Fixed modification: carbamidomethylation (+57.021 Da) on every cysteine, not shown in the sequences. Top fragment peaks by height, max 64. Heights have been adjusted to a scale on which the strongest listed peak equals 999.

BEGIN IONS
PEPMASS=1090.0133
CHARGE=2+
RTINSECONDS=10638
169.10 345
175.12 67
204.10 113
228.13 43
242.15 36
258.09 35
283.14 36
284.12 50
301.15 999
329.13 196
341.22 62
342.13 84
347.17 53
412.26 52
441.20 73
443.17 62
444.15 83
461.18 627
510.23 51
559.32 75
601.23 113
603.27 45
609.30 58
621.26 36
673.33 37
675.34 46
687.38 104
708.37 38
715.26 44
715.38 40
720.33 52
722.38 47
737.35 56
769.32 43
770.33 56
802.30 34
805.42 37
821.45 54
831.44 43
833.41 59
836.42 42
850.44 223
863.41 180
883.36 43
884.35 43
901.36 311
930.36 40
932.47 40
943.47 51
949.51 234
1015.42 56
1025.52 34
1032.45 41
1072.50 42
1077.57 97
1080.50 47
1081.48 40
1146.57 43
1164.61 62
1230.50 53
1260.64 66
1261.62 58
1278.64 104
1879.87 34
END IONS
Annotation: internal PA (169.10); y2+ (204.10); internal VQ (228.13); internal LQ (242.15); internal CP (258.09); y3-H2O+ (283.14); y3-NH3+ (284.12); y3+ (301.15); internal CPA (329.13); b3+ (341.22); internal PDE (342.13); internal QAF (347.17); b4+ (412.26); internal PDEV (441.20); y4-H2O+ (443.17); y4-NH3+ (444.15); y4+ (461.18); b5+ (559.32); internal PDEVC (601.23); b6+ (687.38); b7-NH3+ (833.41); b7+ (850.44); y8-H2O+ (883.36); y8-NH3+ (884.35); y8+ (901.36); b8-NH3+ (932.47); b8+ (949.51); y9+ (1015.42); b9+ (1077.57); parent-NH3++ (1081.48); b10+ (1164.61); y11+ (1230.50); b11-H2O+ (1260.64); b11-NH3+ (1261.62); b11+ (1278.64)
Possible identities:
1. VLQAFQYVQSNPDEVCPAN	99%
Molecular formula: C95H143N25O32S | Precursor mass error: +3.2 ppm | Matched intensity: 77% | Bonds covered: 12 of 18 | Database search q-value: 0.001 | Measured neutral mass: 2178.012 Da | Cleavage: one end was not made by the enzyme

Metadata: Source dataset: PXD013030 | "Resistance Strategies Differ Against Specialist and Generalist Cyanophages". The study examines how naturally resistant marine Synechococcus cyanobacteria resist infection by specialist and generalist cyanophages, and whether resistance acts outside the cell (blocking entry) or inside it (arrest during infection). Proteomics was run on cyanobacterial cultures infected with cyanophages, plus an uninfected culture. Recorded for this sample: organism: Synechococcus; treatment: cyanophage infection. The peptides come from proteins digested with trypsin. The peptide ions were fragmented by HCD; the mass spectrometer was Q Exactive.